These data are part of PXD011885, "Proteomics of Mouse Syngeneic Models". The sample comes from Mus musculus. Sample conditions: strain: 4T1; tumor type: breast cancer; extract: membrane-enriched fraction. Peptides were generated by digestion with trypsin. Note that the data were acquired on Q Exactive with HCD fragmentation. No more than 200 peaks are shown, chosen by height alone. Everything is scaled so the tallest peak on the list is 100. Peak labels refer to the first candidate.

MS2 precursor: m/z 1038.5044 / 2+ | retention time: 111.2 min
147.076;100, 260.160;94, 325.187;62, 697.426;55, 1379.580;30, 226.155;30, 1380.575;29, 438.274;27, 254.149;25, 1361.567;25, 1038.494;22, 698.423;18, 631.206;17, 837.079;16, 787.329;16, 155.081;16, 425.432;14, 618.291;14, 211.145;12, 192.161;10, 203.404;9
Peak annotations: 147.076 (y1), 155.081 (int(PG)), 211.145 (int(PI)), 254.149 (int(PGV)), 260.160 (y2), 325.187 (int(PGVA)), 438.274 (int(PGVAL)), 697.426 (y7), 698.423 (y7 isotope), 1038.494 (parent++), 1361.567 (b13-H2O), 1379.580 (b13), 1380.575 (b13 isotope)
Matches:
1. FTTPIEETGGEGC(+57.02)PGVALIQ | 60%
Precursor neutral mass: 2074.994 Da